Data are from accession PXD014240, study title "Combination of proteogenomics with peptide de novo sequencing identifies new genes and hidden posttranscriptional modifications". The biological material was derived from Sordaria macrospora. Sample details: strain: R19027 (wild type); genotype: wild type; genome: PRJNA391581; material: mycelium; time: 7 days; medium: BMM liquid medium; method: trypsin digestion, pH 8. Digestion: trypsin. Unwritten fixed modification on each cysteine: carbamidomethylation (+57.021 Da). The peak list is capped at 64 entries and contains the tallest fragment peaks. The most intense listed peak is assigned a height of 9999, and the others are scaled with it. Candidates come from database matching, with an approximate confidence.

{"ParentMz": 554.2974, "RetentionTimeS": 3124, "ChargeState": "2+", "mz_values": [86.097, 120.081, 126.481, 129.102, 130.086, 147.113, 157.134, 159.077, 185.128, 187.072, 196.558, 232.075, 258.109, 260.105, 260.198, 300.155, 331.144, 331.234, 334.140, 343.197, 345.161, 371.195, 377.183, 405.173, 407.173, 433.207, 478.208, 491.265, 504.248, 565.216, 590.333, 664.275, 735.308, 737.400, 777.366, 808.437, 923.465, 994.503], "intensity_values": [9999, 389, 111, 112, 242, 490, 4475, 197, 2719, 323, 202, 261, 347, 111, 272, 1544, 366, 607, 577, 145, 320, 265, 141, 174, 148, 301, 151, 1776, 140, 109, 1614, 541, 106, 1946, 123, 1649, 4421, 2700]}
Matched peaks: 147.113 [y1 +K], 260.198 [y2 +L], 331.234 [y3 +A], 491.265 [y4 +C], 590.333 [y5 +V], 737.400 [y6 +F], 808.437 [y7 +A], 923.465 [y8 +D], 994.503 [y9 +A], 185.128 [b2 +IA], 300.155 [b3 +D], 371.195 [b4 +A], 777.366 [b7 +FVC], 129.102 [y1-H2O], 130.086 [y1-NH3], 157.134 [a2], 343.197 [a4], 159.077 [int. AD-CO], 187.072 [int. AD], 232.075 [int. CA], 258.109 [int. ADA], 260.105 [int. VC], 331.144 [int. VCA], 334.140 [int. DAF], 345.161 [int. CAL], 407.173 [int. FVC], 433.207 [int. DAFV], 478.208 [int. AFVC], 86.097 [imm. L/I], 120.081 [imm. F]
Peptide matches: {"IADAFVCALK": "99%"}
Mods: only the fixed ones; Elemental formula: C50H82N12O14S; Precursor mass error: +0.7 ppm; Explained intensity: 96%; Cleavages seen: 9 of 9; Protein: Phosphoacetylglucosamine mutase (SMACR_05188, A0A8S8ZSI7); Location: 197-206